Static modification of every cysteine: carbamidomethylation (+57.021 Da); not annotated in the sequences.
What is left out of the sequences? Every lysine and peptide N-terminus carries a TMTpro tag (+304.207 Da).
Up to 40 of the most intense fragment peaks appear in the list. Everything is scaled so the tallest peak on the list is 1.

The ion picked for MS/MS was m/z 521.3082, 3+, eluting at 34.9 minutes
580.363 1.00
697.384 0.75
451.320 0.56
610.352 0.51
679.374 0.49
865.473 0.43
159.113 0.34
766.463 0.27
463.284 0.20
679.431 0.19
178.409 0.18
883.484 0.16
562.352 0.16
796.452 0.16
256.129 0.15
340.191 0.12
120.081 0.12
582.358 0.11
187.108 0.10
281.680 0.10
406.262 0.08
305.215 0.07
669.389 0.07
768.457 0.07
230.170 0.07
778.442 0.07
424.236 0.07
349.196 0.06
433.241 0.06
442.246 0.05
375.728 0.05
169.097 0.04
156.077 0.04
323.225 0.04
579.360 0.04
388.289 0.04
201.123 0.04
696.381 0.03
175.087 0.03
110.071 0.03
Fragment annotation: 451.320 y1, 580.363 y2, 679.431 y3, 766.463 y4, 406.262 b1, 463.284 b2, 610.352 b3, 697.384 b4, 796.452 b5, 883.484 b6, 562.352 y2-18, 281.680 y2-18^2, 679.374 b4-18, 778.442 b5-18, 865.473 b6-18, 582.358 a3, 669.389 a4, 768.457 a5, 159.113 int SV-28, 169.097 int SV-18, 187.108 int SV, 120.081 F immonium, 305.215 tag ion
Best candidate: TGFSVSVEK
Confidence: 0.99
Chemical formula: C58[13C]14H118N12[15N]4O21 | Error: +1.2 ppm | Cleavages seen: 8 of 8 | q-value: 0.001 | Source protein: Pericentriolar material 1 protein (PCM1, Q15154) | Protein positions: 1226-1234 | Measured neutral mass: 1560.903 Da

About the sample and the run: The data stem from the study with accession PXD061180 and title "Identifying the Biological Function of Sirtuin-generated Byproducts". Sample source (organism): Homo sapiens. Sample details: strain: HCT116; material: cell lysate; extract: soluble fraction after 48-58 °C heat gradient; multiplexed treatments: water control, O-acetyl-ADP-ribose, ADP-ribose, nicotinamide, NAD, AMP (1 mM each). Protein digestion was performed with trypsin. Tandem mass spectra were obtained on Orbitrap Fusion Lumos by means of HCD fragmentation.